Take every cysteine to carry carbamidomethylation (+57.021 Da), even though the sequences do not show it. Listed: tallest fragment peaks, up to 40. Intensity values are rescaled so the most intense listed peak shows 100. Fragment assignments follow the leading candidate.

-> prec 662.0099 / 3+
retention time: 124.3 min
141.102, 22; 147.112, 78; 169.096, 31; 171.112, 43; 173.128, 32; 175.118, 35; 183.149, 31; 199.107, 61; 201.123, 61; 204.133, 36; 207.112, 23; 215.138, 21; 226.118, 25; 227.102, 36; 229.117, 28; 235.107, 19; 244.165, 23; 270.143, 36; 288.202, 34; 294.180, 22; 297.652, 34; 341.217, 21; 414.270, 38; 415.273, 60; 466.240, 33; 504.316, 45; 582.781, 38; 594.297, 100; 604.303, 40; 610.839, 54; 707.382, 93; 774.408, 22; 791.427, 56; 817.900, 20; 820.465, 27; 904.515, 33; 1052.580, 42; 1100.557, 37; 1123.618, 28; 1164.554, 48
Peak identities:
ion	m/z
y1	147.11
y2	294.18
y3++	204.13
y4	504.32
y7	791.43
y10	1164.55
y10++	582.78
b4	466.24
b5	594.30
b5++	297.65
b6	707.38
b7	820.47
y10-CH4SO	1100.56
int. TP-CO	171.11
int. TP	199.11
int. PE	227.10
int. VQI	341.22
Leading candidate: HTQVQILPEM[Oxidation]GETPLFK
P(correct): 99%
Monoisotopic mass: 1983.0135 Da
Error: -2.9 ppm

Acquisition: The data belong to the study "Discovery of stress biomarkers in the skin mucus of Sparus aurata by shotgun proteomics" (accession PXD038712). The sample was prepared from Sparus aurata. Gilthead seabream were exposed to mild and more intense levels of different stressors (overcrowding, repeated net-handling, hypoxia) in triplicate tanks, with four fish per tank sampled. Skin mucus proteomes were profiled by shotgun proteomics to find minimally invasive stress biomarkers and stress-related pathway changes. Experimental condition: material: skin mucus; treatment: repeated net-handling. Protease used: trypsin. Tandem mass spectra were obtained on Q Exactive.